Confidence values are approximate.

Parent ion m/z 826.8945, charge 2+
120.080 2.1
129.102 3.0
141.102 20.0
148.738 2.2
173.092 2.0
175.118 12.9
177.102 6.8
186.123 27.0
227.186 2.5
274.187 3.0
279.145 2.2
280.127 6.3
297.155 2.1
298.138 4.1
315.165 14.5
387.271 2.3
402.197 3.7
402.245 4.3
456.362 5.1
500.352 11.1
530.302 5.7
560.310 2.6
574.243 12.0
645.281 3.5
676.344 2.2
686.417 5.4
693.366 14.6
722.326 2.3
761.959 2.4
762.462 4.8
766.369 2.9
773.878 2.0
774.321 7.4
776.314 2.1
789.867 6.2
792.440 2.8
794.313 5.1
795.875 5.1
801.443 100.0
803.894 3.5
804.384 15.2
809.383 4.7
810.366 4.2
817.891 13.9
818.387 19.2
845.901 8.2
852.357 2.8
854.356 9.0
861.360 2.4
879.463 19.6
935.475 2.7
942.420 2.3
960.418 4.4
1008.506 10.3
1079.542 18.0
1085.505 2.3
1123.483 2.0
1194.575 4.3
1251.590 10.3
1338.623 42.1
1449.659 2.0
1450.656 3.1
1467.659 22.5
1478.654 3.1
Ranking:
* K[Carbamidomethyl]ESGDAESVYQQVR (confidence 50%)
* [Carbamidomethyl]-KESGDAESVYQQVR (confidence 40%)
These differ only in where the modification sits.
Neutral mass: 1651.774 Da
Annotation for the first candidate:
* 1338.623 = y12
* 1467.659 = y13
* 879.463 = y7
* 818.387 = precursor-NH3^2
* 1079.542 = y9
* 693.366 = y5
* 315.165 = b2
* 817.891 = precursor-H2O^2
* 175.118 = y1
* 574.243 = b5
* 1008.506 = y8
* 1251.590 = y11
* 774.321 = b7
* 530.302 = y4
* 960.418 = b9
* 402.245 = y3
* 1194.575 = y10
* 298.138 = b2-NH3
* 402.197 = b3
* 645.281 = b6
* 1450.656 = y13-NH3
* 1478.654 = b13
* 274.187 = y2
* 792.440 = y6
* 861.360 = b8
* 942.420 = b9-H2O
* 676.344 = y5-NH3
* 297.155 = b2-H2O
* 1123.483 = b10
* 1449.659 = y13-H2O

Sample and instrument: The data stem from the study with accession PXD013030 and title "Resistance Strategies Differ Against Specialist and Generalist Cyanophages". Conditions of this sample: organism: Synechococcus; treatment: cyanophage infection. Digestion of the proteins employed trypsin. The fragmentation method was HCD, and the measurements were made on Q Exactive.